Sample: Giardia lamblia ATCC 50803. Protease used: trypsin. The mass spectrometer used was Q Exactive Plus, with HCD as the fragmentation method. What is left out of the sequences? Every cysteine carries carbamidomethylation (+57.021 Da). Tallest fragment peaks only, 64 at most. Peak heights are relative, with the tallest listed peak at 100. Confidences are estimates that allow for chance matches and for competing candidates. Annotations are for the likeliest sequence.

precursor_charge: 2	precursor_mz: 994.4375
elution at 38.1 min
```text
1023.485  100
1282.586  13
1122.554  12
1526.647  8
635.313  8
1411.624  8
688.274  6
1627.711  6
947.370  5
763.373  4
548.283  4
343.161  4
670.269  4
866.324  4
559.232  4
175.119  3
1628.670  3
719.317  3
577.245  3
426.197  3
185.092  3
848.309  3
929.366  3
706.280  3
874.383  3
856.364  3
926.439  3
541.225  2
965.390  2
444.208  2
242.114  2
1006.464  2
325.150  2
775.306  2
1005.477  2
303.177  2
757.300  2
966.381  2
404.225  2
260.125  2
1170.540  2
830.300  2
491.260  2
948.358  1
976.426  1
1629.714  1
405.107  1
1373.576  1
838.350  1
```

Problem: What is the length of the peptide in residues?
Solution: 19 amino acid residues.

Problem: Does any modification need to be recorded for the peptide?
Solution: The answer is no.

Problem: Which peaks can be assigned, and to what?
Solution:
y_1 +R	175.12
y_3 +GA	303.18
y_4 +T	404.23
y_5 +S	491.26
y_6 +G	548.28
y_7 +S	635.31
y_8 +Q	763.37
y_9 +Y	926.44
y_10 +P	1023.49
y_11 +V	1122.55
y_12 +C	1282.59
y_13 +E	1411.62
y_14 +D	1526.65
y_15 +T	1627.71
b_3 +TGT	260.13
b_6 +TTD	577.25
b_7 +E	706.28
b_8 +C	866.32
b_9 +V	965.39
y_10-H2O	1005.48
y_10-NH3	1006.46
y_16-NH3++	856.36
b_3-H2O	242.11
b_4-H2O	343.16
b_5-H2O	444.21
b_6-H2O	559.23
b_7-H2O	688.27
b_8-H2O	848.31
b_9-H2O	947.37
internal-DEC	405.11

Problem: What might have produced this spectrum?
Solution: TGTTTDECVPYQSGSTGAR
Estimated confidence: confident, 99%

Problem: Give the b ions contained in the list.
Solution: b3, b6, b7, b8 and b9.

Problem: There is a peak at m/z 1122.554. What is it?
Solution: The ion y_11 accounts for m/z 1122.554: the last 11 residues (VPYQSGSTGAR), charge 1+.